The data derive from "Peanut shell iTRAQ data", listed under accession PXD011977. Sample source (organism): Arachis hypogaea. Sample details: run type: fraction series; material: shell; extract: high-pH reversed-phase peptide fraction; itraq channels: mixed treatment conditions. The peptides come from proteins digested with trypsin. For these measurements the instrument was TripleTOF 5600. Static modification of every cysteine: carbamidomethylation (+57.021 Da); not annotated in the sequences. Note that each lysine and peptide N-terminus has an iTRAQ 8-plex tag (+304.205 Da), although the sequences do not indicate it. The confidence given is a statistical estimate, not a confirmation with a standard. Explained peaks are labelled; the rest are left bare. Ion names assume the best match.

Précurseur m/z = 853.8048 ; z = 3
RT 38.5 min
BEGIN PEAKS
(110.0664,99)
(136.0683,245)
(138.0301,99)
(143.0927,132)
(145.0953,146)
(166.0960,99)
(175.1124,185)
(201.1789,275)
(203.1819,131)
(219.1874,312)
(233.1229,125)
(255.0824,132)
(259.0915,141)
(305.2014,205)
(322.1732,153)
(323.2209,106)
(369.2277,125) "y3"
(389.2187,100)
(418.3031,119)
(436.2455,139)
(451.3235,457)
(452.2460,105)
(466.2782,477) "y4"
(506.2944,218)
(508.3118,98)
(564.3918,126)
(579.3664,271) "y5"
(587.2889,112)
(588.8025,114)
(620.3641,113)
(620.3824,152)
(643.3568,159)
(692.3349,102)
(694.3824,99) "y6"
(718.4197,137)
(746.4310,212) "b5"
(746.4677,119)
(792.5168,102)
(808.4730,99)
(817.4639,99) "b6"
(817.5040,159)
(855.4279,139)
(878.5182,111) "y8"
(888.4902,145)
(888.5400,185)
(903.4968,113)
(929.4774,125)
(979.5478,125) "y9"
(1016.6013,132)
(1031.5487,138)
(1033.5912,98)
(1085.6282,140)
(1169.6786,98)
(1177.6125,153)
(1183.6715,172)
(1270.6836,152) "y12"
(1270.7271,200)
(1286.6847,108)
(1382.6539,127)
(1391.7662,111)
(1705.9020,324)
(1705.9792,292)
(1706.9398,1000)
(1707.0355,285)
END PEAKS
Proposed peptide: VGEGVAAQCISGFTAIDIPPPR, high
Formula: C106[13C]7H183N30[15N]O34S; Calculated monoisotopic mass: 2558.3470 Da; Intensity explained: 15%; Cleavages seen: 9 of 21; Species: Arachis hypogaea; Neutral mass: 2558.393 Da; Order not shown by the fragments: V1-V5, A7-I10, S11-F13, A15-I16, P20-R22